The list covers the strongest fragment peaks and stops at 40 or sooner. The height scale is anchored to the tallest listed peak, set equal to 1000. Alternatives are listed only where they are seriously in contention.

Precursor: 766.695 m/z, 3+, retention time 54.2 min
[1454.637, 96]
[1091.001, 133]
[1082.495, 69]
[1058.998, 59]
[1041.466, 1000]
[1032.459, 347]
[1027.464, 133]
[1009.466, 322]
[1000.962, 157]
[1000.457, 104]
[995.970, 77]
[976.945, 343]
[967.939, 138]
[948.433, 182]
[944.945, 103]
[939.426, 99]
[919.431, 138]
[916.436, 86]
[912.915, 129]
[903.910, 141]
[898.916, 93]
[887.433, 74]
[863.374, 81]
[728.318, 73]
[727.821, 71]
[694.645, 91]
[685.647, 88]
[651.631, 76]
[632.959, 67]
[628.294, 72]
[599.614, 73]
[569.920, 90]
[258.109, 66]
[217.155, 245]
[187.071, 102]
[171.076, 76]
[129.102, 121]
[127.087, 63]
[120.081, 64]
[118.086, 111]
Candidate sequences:
#1 EDGTKM[Oxidation]KGYSFGHPSSVAGEVV, probability 0.90
Modifications: oxidation on M6; Elemental formula: C99H152N26O35S; Calculated mass: 2297.0634 Da; Matched intensity: 62%; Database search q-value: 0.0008; Taxon: Homo sapiens
Matched peaks: 118.086 = y1, 120.081 = immonium F, 187.071 = internal-GE, 217.155 = y2, 258.109 = internal-AGE, 727.821 = b13++, 728.318 = b13++ isotope, 863.374 = b16++, 903.910 = b17-H2O++, 912.915 = b17++, 939.426 = b18-H2O++, 948.433 = b18++, 967.939 = b19-H2O++, 976.945 = b19++, 1032.459 = b20-H2O++, 1041.466 = b20++, 1082.495 = b21-NH3++, 1091.001 = b21++, 1454.637 = b13

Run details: The material is from Homo sapiens. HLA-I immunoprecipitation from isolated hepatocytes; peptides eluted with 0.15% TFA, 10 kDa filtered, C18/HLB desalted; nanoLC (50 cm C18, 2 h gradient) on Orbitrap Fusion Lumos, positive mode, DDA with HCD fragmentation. Sample details: extract: HLA-I bound peptides (immunoprecipitation). The peptides under study were measured in the absence of a protease digestion step. Fragmentation by HCD; spectra measured on Orbitrap Fusion Lumos.